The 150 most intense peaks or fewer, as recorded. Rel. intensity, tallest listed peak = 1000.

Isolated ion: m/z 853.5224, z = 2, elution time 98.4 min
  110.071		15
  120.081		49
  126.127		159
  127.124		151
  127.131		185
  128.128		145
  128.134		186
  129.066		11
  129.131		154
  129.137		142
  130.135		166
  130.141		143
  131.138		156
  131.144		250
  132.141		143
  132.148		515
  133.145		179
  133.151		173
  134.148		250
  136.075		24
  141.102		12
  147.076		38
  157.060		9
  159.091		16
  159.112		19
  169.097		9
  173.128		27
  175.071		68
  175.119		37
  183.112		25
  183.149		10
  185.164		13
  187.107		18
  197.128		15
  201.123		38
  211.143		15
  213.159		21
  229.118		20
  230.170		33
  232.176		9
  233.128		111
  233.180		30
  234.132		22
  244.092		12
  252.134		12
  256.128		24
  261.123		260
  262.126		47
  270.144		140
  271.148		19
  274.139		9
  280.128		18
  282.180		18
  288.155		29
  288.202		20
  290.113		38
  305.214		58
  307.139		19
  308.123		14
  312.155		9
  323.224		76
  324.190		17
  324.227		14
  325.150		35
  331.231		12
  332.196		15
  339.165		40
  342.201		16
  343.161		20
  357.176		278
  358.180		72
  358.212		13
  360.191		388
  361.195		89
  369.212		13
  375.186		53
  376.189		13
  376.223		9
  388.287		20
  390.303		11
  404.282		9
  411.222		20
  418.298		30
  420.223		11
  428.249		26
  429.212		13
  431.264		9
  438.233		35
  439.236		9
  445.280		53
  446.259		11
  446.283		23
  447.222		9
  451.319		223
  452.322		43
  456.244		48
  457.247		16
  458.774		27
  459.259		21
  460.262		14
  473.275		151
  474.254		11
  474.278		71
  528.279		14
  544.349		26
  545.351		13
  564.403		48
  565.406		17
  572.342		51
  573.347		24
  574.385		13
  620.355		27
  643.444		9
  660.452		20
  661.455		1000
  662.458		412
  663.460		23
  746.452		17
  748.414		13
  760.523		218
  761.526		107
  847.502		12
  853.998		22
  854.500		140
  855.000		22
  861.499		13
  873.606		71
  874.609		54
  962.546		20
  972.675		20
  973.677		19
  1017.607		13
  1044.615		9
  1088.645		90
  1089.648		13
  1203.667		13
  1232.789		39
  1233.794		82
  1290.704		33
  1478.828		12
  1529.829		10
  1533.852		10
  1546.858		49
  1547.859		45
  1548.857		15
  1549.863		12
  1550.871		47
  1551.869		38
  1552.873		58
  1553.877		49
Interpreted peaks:
- 126.127: reporter
- 127.124: reporter
- 127.131: reporter
- 128.128: reporter
- 128.134: reporter
- 129.131: reporter
- 129.137: reporter
- 130.135: reporter
- 130.141: reporter
- 131.138: reporter
- 131.144: reporter
- 132.141: reporter
- 132.148: reporter
- 133.145: reporter
- 133.151: reporter
- 134.148: reporter
- 136.075: immonium Y
- 147.076: a2
- 157.060: b2-18
- 159.112: SV-28 internal
- 169.097: SV-18 internal
- 173.128: SL-28 internal
- 175.071: b2
- 183.112: SL-18 internal
- 183.149: PL-28 internal
- 185.164: VI-28 internal
- 187.107: SV internal
- 197.128: VP internal
- 201.123: SL internal
- 211.143: PL internal
- 213.159: VI internal
- 233.128: PY-28 internal
- 234.132: PY-28 internal iso1
- 261.123: PY internal
- 262.126: PY internal iso1
- 270.144: b3-18
- 271.148: b3-18 iso1
- 288.155: b3
- 305.214: whole tag
- 357.176: b4-18
- 358.180: b4-18 iso1
- 360.191: VPY internal
- 361.195: VPY internal iso1
- 375.186: b4
- 376.189: b4 iso1
- 376.223: YVI internal
- 446.259: a5
- 447.222: SVPY internal
- 451.319: y1
- 452.322: y1 iso1
- 456.244: b5-18
- 457.247: b5-18 iso1
- 459.259: VPYV internal
- 460.262: VPYV internal iso1
- 473.275: PYVI internal
- 474.254: b5
- 474.278: PYVI internal iso1
- 564.403: y2
- 565.406: y2 iso1
- 572.342: PYVIV internal
- 573.347: PYVIV internal iso1
- 643.444: y3-18
- 661.455: y3
- 662.458: y3 iso1
- 663.460: y3 iso2
- 760.523: y4
- 761.526: y4 iso1
- 873.606: y5
- 874.609: y5 iso1
- 972.675: y6
- 973.677: y6 iso1
- 1232.789: y8
Putative peptide: SSLSVPYVIVPLK(tmtpro) (near certain, 99%)
PTMs: a TMTpro tag on K13
Intensity explained: 80%
Bonds covered: 10 of 12
From protein: Complement C3 (C3, P01024)
Residues: 892-904
Measured neutral mass: 1705.030 Da
Stretches of unproven order: P6-Y7

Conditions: Source organism: Homo sapiens. The digesting enzyme was trypsin. Fragmentation: HCD; instrument: Orbitrap Exploris 480.